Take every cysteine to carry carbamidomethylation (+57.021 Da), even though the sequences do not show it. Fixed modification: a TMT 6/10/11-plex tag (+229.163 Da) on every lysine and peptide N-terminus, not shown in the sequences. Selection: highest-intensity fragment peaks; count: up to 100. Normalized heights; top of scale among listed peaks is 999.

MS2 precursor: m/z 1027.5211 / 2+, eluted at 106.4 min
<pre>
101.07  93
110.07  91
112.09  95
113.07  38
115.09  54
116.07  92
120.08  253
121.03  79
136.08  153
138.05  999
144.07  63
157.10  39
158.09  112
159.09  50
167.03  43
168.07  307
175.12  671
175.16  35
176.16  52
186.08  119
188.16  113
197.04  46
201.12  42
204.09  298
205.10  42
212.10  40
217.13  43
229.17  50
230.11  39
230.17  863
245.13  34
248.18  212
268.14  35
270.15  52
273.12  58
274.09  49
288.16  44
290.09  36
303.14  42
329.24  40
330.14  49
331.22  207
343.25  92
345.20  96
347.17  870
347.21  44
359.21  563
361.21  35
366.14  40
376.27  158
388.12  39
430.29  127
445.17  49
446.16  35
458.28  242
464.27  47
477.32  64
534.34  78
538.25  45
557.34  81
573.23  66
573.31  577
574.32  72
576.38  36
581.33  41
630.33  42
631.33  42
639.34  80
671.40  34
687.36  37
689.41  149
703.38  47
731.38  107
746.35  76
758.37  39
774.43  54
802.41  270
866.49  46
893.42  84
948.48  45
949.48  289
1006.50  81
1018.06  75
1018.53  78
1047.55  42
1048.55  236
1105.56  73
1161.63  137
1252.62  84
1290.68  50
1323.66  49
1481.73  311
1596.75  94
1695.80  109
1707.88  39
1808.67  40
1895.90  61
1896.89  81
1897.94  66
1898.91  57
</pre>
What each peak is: immonium Q (101.07), immonium R-NH3 (112.09), immonium F (120.08), internal GV (157.10), y1-NH3 (158.09), y1 (175.12), internal FG (205.10), internal GTA-H2O (212.10), internal GTA (230.11), tag ion (230.17), y2-NH3 (273.12), y3-NH3 (330.14), a1 (331.22), y3 (347.17), b1 (359.21), a2 (430.29), y4-NH3 (445.17), b2 (458.28), y5-NH3 (573.23), b3 (573.31), b4 (630.33), a5 (703.38), b5 (731.38), y7 (746.35), b6 (802.41), y8 (893.42), b7 (949.48), y9 (1006.50), precursor-H2O^2 (1018.53), b8 (1048.55), y10 (1105.56), b9 (1161.63), y11 (1252.62), b10-H2O (1290.68), y12 (1323.66), y14 (1481.73), y15 (1596.75), y16 (1695.80), b14 (1707.88)
Proposed sequence: EVDGTAFVIFGVQDGDR (0.99)
Mods: only the fixed ones
Elemental formula: C88[13C]4H141N22[15N]O30
Share of listed intensity explained: 58%
Bonds covered: 12 of 16
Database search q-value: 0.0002
Source protein: Complement C3 (C3, A0A8C0NYP3)
Position in protein: 313-329
Taxon: Canis lupus

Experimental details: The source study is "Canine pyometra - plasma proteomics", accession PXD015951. The material is from Canis lupus familiaris. Conditions of this sample: material: blood plasma. Proteolysis was carried out with trypsin. For these measurements the instrument was Q Exactive Plus.